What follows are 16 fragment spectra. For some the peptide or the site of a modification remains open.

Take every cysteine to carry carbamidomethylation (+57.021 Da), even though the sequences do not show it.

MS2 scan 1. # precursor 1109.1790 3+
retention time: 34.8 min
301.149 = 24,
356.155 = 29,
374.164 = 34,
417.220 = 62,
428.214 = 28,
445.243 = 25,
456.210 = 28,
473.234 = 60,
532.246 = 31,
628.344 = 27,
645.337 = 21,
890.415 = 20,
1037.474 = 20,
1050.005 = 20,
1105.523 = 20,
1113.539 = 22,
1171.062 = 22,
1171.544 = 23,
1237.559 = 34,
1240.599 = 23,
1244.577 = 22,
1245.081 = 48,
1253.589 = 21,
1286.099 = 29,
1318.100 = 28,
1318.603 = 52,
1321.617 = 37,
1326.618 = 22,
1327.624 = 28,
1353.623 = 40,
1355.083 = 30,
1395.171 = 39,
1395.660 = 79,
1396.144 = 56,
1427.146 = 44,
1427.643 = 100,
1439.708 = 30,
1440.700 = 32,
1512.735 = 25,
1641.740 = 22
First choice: ATSNVFAM(ox)FDQSQIQEFKEAFNMIDQNR
Conf.: near certain, 99%
Residues whose order the peaks leave open: A1-N4, Q11-Q15, F17-K18, E19-A20, N22-M23, Q26-R28
Ion assignments:
m/z 301.149: int(SNV)
m/z 356.155: b4-H2O
m/z 374.164: b4
m/z 417.220: y3
m/z 445.243: a5
m/z 456.210: b5-NH3
m/z 473.234: b5
m/z 532.246: y4
m/z 645.337: y5
m/z 890.415: y7
m/z 1037.474: y8
m/z 1113.539: y18++
m/z 1171.062: y19++
m/z 1237.559: y10
m/z 1244.577: y20++
m/z 1245.081: y20++ M+1
m/z 1286.099: y21-CH4SO++
m/z 1318.100: y21++
m/z 1318.603: y21++ M+1
m/z 1321.617: y22-CH4SO++
m/z 1353.623: y22++
m/z 1427.146: y23++
m/z 1427.643: y23++ M+1
m/z 1512.735: y12
m/z 1641.740: y13

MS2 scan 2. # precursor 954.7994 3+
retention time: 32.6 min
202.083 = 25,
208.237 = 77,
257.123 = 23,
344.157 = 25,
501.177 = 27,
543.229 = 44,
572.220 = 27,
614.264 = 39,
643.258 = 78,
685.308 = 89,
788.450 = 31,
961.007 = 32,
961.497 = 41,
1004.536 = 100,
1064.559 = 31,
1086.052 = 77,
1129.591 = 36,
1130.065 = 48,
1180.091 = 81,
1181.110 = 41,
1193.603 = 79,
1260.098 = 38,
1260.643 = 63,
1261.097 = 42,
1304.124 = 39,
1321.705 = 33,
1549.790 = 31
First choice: AANSCTSYSGTTLNLKEFEGLLAQMR
Conf.: very likely, 90%
Residues whose order the peaks leave open: A1-N3, G10-L15, F18-E19, G20-R26
Ion assignments:
m/z 202.083: int(NS)
m/z 257.123: b3
m/z 344.157: b4
m/z 788.450: y7
m/z 961.007: y17++
m/z 1004.536: y18++
m/z 1064.559: y9
m/z 1086.052: y19++
m/z 1129.591: y20++
m/z 1180.091: y21++
m/z 1193.603: y10
m/z 1260.098: y22++
m/z 1321.705: y11

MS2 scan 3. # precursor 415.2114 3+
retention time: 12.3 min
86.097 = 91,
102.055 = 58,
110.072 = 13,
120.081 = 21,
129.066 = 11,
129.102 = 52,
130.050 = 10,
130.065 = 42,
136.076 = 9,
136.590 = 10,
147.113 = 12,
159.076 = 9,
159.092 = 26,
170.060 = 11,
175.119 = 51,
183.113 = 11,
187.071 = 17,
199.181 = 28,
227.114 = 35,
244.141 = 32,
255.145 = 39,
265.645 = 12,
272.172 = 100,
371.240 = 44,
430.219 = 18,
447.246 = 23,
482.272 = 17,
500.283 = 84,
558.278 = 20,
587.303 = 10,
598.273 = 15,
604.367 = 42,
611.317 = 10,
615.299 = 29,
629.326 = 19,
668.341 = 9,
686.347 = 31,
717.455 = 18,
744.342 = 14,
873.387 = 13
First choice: SDTHRFEVPR
Conf.: very likely, 90%
Residues whose order the peaks leave open: S1-F6
Ion assignments:
m/z 102.055: E immonium
m/z 110.072: H immonium
m/z 120.081: F immonium
m/z 136.590: y2++
m/z 175.119: y1
m/z 255.145: y2-NH3
m/z 272.172: y2
m/z 371.240: y3
m/z 482.272: y4-H2O
m/z 500.283: y4
m/z 744.342: b6
m/z 873.387: b7

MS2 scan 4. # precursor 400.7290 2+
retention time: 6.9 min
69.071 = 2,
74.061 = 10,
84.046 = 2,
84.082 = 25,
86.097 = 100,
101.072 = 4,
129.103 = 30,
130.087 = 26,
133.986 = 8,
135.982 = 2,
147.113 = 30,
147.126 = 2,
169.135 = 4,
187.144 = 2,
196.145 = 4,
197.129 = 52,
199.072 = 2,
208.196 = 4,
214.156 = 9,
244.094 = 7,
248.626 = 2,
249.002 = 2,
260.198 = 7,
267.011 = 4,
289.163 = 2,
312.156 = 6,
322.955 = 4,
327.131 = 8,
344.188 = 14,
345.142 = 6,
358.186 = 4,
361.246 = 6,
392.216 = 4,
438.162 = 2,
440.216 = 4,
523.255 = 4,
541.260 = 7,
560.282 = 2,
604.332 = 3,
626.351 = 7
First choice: DVPQTLK
Conf.: toss-up, 60%
Other contenders: PNVETIK - long shot, 25%; another sequence or form - long shot, 15%
Another sequence also explains some of the peaks.
Ion assignments for the first candidate:
m/z 74.061: T immonium
m/z 84.046: Q-NH3 immonium
m/z 84.082: K-NH3 immonium
m/z 86.097: L/I immonium
m/z 101.072: Q immonium
m/z 129.103: y1-H2O
m/z 130.087: y1-NH3
m/z 147.113: y1
m/z 169.135: int(VP-CO)
m/z 197.129: int(VP)
m/z 260.198: y2
m/z 312.156: b3
m/z 361.246: y3
m/z 392.216: prec-NH3++
m/z 440.216: b4
m/z 523.255: b5-H2O
m/z 541.260: b5

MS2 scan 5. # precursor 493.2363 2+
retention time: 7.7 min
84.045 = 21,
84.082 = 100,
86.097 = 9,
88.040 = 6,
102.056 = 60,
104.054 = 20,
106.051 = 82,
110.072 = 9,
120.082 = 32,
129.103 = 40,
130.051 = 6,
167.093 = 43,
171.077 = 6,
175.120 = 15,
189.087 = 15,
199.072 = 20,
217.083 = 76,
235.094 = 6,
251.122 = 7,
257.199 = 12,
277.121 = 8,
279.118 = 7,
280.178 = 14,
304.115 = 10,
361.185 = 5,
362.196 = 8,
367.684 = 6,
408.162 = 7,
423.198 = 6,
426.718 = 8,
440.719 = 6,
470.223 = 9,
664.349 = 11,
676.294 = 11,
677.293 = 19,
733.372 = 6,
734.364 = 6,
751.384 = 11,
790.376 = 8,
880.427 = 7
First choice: KKMFESES
Conf.: near certain, 99%
Residues whose order the peaks leave open: M3-E5
Ion assignments:
m/z 84.045: E-H2O immonium
m/z 84.082: K-NH3 immonium
m/z 88.040: y1-H2O
m/z 102.056: E immonium
m/z 104.054: M immonium
m/z 106.051: y1
m/z 120.082: F immonium
m/z 217.083: y2-H2O
m/z 235.094: y2
m/z 257.199: b2
m/z 304.115: y3-H2O
m/z 367.684: b6-NH3++
m/z 408.162: int(MFE)
m/z 440.719: b7++
m/z 664.349: b5
m/z 733.372: b6-H2O
m/z 734.364: b6-NH3
m/z 751.384: b6
m/z 880.427: b7

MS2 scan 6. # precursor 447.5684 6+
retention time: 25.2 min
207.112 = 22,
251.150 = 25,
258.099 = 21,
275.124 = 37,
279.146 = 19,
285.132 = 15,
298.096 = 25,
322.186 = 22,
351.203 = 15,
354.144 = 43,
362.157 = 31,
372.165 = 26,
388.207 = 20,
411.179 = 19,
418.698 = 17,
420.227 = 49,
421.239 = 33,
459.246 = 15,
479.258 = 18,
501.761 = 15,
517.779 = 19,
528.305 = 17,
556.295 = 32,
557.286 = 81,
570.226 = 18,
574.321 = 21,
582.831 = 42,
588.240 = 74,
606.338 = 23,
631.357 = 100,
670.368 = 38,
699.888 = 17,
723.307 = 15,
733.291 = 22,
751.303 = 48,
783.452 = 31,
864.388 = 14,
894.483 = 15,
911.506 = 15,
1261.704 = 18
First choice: LSFHTDYPALHHPPGVQLLHCIK
Conf.: very likely, 90%
Residues whose order the peaks leave open: L1-Y7, P8-H11, P14-V16, C21-K23
Ion assignments:
m/z 251.150: int(LH)
m/z 275.124: int(HH)
m/z 279.146: y4++
m/z 285.132: int(FH)
m/z 298.096: int(HC)
m/z 322.186: int(ALH)
m/z 351.203: int(PPGV)
m/z 372.165: int(SFH)
m/z 388.207: int(LHH)
m/z 411.179: int(LHC)
m/z 420.227: y3
m/z 421.239: y11+++
m/z 459.246: int(ALHH)
m/z 479.258: int(PPGVQ)
m/z 556.295: int(PALHH)
m/z 557.286: y4
m/z 574.321: y10-NH3++
m/z 582.831: y10++
m/z 606.338: y16+++
m/z 631.357: y11++
m/z 670.368: y5
m/z 699.888: y12++
m/z 783.452: y6
m/z 864.388: b7
m/z 894.483: y7-NH3
m/z 911.506: y7
m/z 1261.704: y11

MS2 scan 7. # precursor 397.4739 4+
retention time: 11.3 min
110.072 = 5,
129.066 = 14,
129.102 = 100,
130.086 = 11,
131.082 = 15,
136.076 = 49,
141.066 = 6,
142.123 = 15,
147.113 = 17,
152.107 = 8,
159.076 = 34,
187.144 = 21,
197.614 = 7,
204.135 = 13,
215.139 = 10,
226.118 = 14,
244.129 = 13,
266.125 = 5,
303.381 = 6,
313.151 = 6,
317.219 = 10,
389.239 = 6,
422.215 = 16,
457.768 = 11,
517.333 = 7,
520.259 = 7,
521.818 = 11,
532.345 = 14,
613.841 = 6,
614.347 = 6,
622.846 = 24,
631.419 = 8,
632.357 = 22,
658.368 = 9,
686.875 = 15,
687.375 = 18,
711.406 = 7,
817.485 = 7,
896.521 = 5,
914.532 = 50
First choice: LTGASDKPGEVSKLGK
Conf.: near certain, 99%
Residues whose order the peaks leave open: L1-T2, S5-D6, G9-E10, S12-K13
Ion assignments:
m/z 129.102: y1-H2O
m/z 130.086: y1-NH3
m/z 147.113: y1
m/z 187.144: a2
m/z 204.135: y2
m/z 215.139: b2
m/z 317.219: y3
m/z 457.768: y9++
m/z 521.818: y10++
m/z 532.345: y5
m/z 613.841: y12-H2O++
m/z 614.347: y12-H2O++ M+1
m/z 622.846: y12++
m/z 631.419: y6
m/z 658.368: y13++
m/z 686.875: y14++
m/z 687.375: y14++ M+1
m/z 817.485: y8
m/z 896.521: y9-H2O
m/z 914.532: y9

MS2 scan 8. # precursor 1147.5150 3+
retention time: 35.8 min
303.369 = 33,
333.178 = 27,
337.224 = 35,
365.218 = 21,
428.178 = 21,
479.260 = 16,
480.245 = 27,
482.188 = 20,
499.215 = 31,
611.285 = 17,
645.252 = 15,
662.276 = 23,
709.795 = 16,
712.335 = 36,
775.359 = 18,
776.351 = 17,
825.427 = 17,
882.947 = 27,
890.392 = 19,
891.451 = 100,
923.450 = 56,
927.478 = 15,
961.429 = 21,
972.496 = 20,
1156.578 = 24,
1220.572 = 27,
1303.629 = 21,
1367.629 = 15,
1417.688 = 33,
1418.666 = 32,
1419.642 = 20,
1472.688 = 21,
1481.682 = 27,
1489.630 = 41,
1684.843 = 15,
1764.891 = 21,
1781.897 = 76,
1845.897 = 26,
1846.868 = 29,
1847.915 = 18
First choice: NPTDEYLDAMMNEAPGPINFTM(ox)FLTMFGEK
Conf.: very likely, 90%
Residues whose order the peaks leave open: N1-D4, E5-A14, P15-I18, T21-M22, G28-K30
Ion assignments:
m/z 333.178: y3
m/z 365.218: int(PGPI)
m/z 428.178: b4
m/z 479.260: int(PGPIN)
m/z 480.245: y4
m/z 611.285: y5
m/z 712.335: y6
m/z 825.427: y7
m/z 891.451: y16-CH4SO++
m/z 923.450: y16++
m/z 972.496: y8
m/z 1156.578: y10-CH4SO
m/z 1220.572: y10
m/z 1367.629: y11
m/z 1417.688: y12-CH4SO
m/z 1481.682: y12
m/z 1684.843: y15-CH4SO
m/z 1781.897: y16-CH4SO
m/z 1845.897: y16

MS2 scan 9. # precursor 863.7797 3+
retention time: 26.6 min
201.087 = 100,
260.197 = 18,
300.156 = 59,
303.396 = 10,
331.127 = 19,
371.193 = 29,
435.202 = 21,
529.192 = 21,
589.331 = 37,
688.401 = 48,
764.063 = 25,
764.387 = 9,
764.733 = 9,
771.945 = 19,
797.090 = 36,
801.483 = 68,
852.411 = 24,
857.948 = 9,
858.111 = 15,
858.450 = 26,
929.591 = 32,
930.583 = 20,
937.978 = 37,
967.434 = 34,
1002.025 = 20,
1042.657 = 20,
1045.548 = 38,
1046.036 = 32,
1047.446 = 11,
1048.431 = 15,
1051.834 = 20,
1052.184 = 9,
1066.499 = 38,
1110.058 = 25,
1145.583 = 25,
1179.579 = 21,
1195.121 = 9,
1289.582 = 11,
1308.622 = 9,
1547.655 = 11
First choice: AEVAESKCGDLEEELKIVTNNLK
Conf.: very likely, 90%
Residues whose order the peaks leave open: A1-E2, C8-D10, L11-E12, T19-N21, L22-K23
Ion assignments:
m/z 201.087: b2
m/z 260.197: y2
m/z 300.156: b3
m/z 371.193: b4
m/z 589.331: y5
m/z 688.401: y6
m/z 764.063: y20+++
m/z 771.945: y13++
m/z 801.483: y7
m/z 858.111: prec-NH3+++
m/z 858.450: prec-NH3+++ M+1
m/z 929.591: y8
m/z 937.978: y16++
m/z 1002.025: y17++
m/z 1042.657: y9
m/z 1045.548: y18++
m/z 1047.446: b10
m/z 1110.058: y19++
m/z 1145.583: y20++
m/z 1195.121: y21++
m/z 1289.582: b12
m/z 1547.655: b14

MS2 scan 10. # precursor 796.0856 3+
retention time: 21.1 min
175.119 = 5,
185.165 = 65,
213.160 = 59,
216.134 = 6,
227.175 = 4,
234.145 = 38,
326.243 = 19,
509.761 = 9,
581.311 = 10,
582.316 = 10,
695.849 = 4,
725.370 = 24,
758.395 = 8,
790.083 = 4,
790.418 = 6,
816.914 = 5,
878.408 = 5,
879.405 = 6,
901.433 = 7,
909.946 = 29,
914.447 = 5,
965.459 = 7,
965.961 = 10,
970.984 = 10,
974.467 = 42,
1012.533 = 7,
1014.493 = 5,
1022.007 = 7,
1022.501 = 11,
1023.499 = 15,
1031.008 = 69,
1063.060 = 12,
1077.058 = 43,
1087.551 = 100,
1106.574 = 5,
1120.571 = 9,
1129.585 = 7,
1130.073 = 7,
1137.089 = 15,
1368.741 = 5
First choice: LVILEGELERSEERAEVAESK
Conf.: near certain, 99%
Residues whose order the peaks leave open: G6-E7, L8-E9, R10-E12, E13-A18
Ion assignments:
m/z 185.165: a2
m/z 213.160: b2
m/z 216.134: y2-H2O
m/z 227.175: int(IL)
m/z 234.145: y2
m/z 326.243: b3
m/z 509.761: y9++
m/z 695.849: y12++
m/z 725.370: y19+++
m/z 758.395: y20+++
m/z 790.083: prec-H2O+++
m/z 790.418: prec-NH3+++
m/z 816.914: y14++
m/z 901.433: y16-NH3++
m/z 909.946: y16++
m/z 965.459: y17-H2O++
m/z 965.961: y17-NH3++
m/z 974.467: y17++
m/z 1012.533: b18++
m/z 1022.007: y18-H2O++
m/z 1022.501: y18-NH3++
m/z 1031.008: y18++
m/z 1077.058: b19++
m/z 1087.551: y19++
m/z 1120.571: b20++
m/z 1137.089: y20++
m/z 1368.741: b12

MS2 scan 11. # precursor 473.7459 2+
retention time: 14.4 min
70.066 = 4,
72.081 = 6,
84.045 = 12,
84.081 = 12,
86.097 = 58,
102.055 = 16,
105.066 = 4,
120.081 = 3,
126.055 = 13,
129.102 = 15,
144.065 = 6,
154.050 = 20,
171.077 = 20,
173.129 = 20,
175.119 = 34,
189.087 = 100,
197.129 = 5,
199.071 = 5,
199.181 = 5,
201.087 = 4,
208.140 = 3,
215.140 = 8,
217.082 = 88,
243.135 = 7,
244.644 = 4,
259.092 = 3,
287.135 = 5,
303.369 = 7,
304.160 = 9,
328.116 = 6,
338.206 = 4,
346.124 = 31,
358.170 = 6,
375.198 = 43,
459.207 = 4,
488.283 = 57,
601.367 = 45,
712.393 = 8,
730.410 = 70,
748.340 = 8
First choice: SEELLAER
Conf.: near certain, 99%
Residues whose order the peaks leave open: S1-E2
Ion assignments:
m/z 84.045: E-H2O immonium
m/z 86.097: L/I immonium
m/z 102.055: E immonium
m/z 175.119: y1
m/z 189.087: a2
m/z 199.071: b2-H2O
m/z 201.087: int(AE)
m/z 215.140: int(EL-CO)
m/z 217.082: b2
m/z 243.135: int(EL)
m/z 244.644: y4++
m/z 259.092: int(EE)
m/z 287.135: y2-NH3
m/z 304.160: y2
m/z 328.116: b3-H2O
m/z 346.124: b3
m/z 358.170: y3-NH3
m/z 375.198: y3
m/z 459.207: b4
m/z 488.283: y4
m/z 601.367: y5
m/z 712.393: y6-H2O
m/z 730.410: y6

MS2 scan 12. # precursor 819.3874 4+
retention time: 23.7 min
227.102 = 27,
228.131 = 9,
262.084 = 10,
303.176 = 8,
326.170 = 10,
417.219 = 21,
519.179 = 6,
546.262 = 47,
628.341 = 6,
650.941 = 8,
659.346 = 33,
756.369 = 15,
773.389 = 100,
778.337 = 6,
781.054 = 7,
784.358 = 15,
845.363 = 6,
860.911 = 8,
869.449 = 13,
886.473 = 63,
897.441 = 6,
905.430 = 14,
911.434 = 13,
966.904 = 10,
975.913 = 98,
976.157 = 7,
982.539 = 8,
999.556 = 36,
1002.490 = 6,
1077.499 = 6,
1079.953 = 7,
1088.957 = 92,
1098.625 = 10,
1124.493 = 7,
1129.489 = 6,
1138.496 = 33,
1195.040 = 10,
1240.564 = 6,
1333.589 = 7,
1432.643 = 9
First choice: TCAGESKDYALHVGDGSSDPEVLLNIENQR
Conf.: very likely, 90%
Residues whose order the peaks leave open: T1-C2, A3-H12, G14-D19, P20-E21, Q29-R30
Ion assignments:
m/z 227.102: int(PE)
m/z 262.084: b2
m/z 303.176: y2
m/z 326.170: int(PEV)
m/z 417.219: y3
m/z 546.262: y4
m/z 650.941: b19+++
m/z 659.346: y5
m/z 756.369: y6-NH3
m/z 773.389: y6
m/z 869.449: y7-NH3
m/z 886.473: y7
m/z 966.904: b19-H2O++
m/z 975.913: b19++
m/z 982.539: y8-NH3
m/z 999.556: y8
m/z 1079.953: b21-H2O++
m/z 1088.957: b21++
m/z 1098.625: y9
m/z 1129.489: b22-H2O++
m/z 1138.496: b22++
m/z 1195.040: b23++
m/z 1333.589: b12
m/z 1432.643: b13

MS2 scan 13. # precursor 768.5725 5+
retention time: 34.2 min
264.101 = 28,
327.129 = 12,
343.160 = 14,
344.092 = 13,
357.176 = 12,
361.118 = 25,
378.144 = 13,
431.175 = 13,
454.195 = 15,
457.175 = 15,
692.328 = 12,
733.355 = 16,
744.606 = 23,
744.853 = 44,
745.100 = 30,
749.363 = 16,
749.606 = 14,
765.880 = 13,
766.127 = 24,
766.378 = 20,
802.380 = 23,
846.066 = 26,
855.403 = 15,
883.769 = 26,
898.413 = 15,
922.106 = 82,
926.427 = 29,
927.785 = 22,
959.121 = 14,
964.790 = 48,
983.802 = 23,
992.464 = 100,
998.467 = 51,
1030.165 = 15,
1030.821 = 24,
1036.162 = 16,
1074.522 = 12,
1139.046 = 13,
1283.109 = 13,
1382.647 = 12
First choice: SIDDLEEKVAHAKEENLSMHQMLDQTLLELNNM
Conf.: very likely, 90%
Residues whose order the peaks leave open: S1-D4, L5-H20, L28-L30, N32-M33
Ion assignments:
m/z 264.101: y2
m/z 357.176: int(ENL)
m/z 361.118: y3-NH3
m/z 378.144: y3
m/z 431.175: b4
m/z 733.355: y6
m/z 802.380: b21+++
m/z 846.066: b22+++
m/z 883.769: b23+++
m/z 922.106: b24+++
m/z 964.790: b25+++
m/z 998.467: b26+++
m/z 1036.162: b27+++
m/z 1139.046: b20++
m/z 1382.647: b24++

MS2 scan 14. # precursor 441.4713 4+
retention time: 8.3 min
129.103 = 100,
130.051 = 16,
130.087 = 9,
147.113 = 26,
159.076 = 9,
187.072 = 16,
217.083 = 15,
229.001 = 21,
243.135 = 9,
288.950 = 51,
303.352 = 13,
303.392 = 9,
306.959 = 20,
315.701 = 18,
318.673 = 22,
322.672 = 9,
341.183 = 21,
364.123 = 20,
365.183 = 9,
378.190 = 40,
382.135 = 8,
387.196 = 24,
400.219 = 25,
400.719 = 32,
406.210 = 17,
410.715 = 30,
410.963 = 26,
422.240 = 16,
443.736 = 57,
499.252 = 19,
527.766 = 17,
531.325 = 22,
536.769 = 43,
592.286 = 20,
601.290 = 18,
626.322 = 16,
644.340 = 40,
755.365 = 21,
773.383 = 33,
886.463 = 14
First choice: ESADTLRLELDGGQMK
Conf.: very likely, 90%
Residues whose order the peaks leave open: E1-S2, A3-R7, E9-G13, Q14-M15
Ion assignments:
m/z 129.103: y1-H2O
m/z 130.087: y1-NH3
m/z 147.113: y1
m/z 217.083: b2
m/z 378.190: b7-H2O++
m/z 387.196: b7++
m/z 406.210: y3
m/z 443.736: b8++
m/z 499.252: b9-H2O++
m/z 755.365: b7-H2O
m/z 773.383: b7
m/z 886.463: b8

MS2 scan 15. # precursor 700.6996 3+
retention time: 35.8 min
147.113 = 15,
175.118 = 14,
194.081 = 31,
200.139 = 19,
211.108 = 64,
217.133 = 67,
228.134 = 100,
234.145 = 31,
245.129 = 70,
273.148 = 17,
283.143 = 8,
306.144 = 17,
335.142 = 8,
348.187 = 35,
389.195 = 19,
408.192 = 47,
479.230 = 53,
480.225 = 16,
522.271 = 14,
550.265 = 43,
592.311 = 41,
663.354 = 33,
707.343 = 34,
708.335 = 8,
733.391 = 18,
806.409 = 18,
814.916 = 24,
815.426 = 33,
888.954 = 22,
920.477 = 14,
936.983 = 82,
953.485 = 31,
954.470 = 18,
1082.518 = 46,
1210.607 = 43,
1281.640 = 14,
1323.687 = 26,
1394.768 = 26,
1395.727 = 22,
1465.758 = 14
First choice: VQPFYAALKEFVDLMNSK
Conf.: near certain, 99%
Residues whose order the peaks leave open: V1-Q2, P3-F4
Ion assignments:
m/z 147.113: y1
m/z 200.139: a2
m/z 211.108: b2-NH3
m/z 217.133: int(PF-CO)
m/z 228.134: b2
m/z 234.145: y2
m/z 245.129: int(PF)
m/z 306.144: int(YAA)
m/z 348.187: y3
m/z 408.192: int(PFY)
m/z 479.230: y4
m/z 550.265: int(PFYAA)
m/z 592.311: y5
m/z 663.354: int(PFYAAL)
m/z 707.343: y6
m/z 733.391: y13++
m/z 806.409: y7
m/z 814.916: y14++
m/z 936.983: y16++
m/z 953.485: y8
m/z 1082.518: y9
m/z 1210.607: y10
m/z 1323.687: y11
m/z 1465.758: y13

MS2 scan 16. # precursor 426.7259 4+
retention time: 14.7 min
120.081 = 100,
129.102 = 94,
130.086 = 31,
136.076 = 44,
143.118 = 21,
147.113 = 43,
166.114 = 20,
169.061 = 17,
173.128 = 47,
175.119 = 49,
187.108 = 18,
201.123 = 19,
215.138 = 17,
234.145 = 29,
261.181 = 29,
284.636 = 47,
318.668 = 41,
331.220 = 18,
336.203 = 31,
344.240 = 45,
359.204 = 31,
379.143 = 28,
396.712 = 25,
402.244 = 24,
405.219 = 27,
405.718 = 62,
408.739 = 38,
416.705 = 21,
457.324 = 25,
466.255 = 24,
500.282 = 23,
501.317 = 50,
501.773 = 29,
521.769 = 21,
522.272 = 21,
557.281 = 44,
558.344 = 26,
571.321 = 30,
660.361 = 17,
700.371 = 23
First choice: GQTVDQVHHAVNALSK
Conf.: toss-up, 60%
Other contenders: another sequence or form - toss-up, 40%
Ion assignments:
m/z 129.102: y1-H2O
m/z 130.086: y1-NH3
m/z 147.113: y1
m/z 169.061: b2-NH3
m/z 201.123: y4-NH3++
m/z 234.145: y2
m/z 359.204: y10+++
m/z 700.371: y13-H2O++

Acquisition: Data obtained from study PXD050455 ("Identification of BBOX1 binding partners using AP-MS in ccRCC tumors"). Species sampled: Homo sapiens. Enzyme used for proteolysis: trypsin. Acquisition: HCD on Q Exactive HF.